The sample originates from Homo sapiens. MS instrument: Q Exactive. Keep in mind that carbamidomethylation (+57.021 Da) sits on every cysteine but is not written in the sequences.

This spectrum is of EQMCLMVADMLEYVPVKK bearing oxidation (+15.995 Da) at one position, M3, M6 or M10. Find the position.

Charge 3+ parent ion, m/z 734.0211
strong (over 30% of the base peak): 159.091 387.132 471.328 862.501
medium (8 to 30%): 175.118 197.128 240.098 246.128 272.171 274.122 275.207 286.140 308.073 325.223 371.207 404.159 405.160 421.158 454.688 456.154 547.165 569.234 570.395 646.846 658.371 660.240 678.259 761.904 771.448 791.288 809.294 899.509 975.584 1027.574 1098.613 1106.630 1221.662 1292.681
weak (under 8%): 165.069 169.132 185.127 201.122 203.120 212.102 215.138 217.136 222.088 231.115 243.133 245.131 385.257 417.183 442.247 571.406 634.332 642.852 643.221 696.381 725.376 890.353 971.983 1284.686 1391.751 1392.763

The modification sits at M3, so the peptide is EQM[Oxidation]CLMVADMLEYVPVKK. Supporting ion data: b5 at 678.259 and y13++ at 761.904. Fit: M3, not M6. The evidence from b6 at 809.294, y10 at 1221.662 and y11 at 1292.681 fits M3 and not M10.

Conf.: very high, 99%
Assigned peaks: 275.207 -> y2; 471.328 -> y4; 570.395 -> y5; 862.501 -> y7; 975.584 -> y8; 1106.630 -> y9; 1221.662 -> y10; 1292.681 -> y11; 646.846 -> y11++; 1391.751 -> y12; 696.381 -> y12++; 761.904 -> y13++; 971.983 -> y16++; 678.259 -> b5; 809.294 -> b6; 240.098 -> b2-H2O; 387.132 -> b3-H2O; 547.165 -> b4-H2O; 660.240 -> b5-H2O; 791.288 -> b6-H2O; 890.353 -> b7-H2O; 169.132 -> VP-CO internal; 197.128 -> VP internal; 203.120 -> MV-CO internal; 215.138 -> LE-CO internal; 217.136 -> LM-CO internal; 231.115 -> MV internal; 243.133 -> LE internal; 245.131 -> LM internal; 246.128 -> CL-CO internal; 274.122 -> CL internal; 286.140 -> VAD internal; 308.073 -> M[Oxidation]C internal; 325.223 -> PVK internal; 405.160 -> CLM internal; 417.183 -> MVAD internal; 421.158 -> M[Oxidation]CL internal; 571.406 -> y5 iso1; 1392.763 -> y12 iso1